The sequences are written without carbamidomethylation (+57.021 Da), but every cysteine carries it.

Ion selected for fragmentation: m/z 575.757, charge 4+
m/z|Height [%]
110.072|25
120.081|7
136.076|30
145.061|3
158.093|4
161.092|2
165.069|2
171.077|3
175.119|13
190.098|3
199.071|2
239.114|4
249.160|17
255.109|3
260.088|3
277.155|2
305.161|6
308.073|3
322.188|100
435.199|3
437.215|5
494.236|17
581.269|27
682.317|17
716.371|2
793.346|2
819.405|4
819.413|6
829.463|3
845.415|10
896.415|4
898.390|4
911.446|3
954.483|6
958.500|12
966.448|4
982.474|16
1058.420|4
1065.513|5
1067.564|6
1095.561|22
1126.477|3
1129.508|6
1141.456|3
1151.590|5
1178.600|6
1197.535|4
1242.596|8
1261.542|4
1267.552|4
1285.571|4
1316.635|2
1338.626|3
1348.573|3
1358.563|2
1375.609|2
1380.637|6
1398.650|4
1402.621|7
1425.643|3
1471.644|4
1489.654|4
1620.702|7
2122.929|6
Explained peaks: y1 +R = 175.119; y2 +F = 322.188; y3 +D = 437.215; y4 +G = 494.236; y5 +S = 581.269; y6 +T = 682.317; y8 +SE = 898.390; y9 +C = 1058.420; b2 +LY = 277.155; b7 = 829.463; b8 +E = 958.500; b9 +H = 1095.561; b10 +M[+15.9949] = 1242.596; b11 +C = 1402.621; b12 +S = 1489.654; y1-NH3 = 158.093; y2-NH3 = 305.161; y7-H2O = 793.346; y10-CH4SO = 1141.456; y18-CH4SO = 2122.929; b10-CH4SO = 1178.600; b11-CH4SO = 1338.626; b12-H2O = 1471.644; a2 = 249.160; a9 = 1067.564; internal SG = 145.061; internal SGD = 260.088; internal M[+15.9949]C = 308.073; internal YDR = 435.199; imm. H = 110.072; imm. F = 120.081; imm. Y = 136.076
ID: LYDRPLAEHM[+15.9949]CSETSGDFR
Confidence: high, 99%
Modified residues: oxidation on M10; Explained intensity: 73%; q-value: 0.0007; Precursor neutral mass: 2298.999 Da; Order taken from the database: L1-Y2, D3-A7

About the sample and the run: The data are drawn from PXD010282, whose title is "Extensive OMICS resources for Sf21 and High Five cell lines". The study covers Spodoptera frugiperda and Trichoplusia ni. Sample conditions: strain: Sf21; material: cells; extract: tryptic peptides, high pH reversed-phase prefractionated; method: MaxQuant Andromeda peak list, HCD FTMS. Enzyme: trypsin. The peak lists were processed by MaxQuant, which moves fragments of known charge to their 1+ m/z.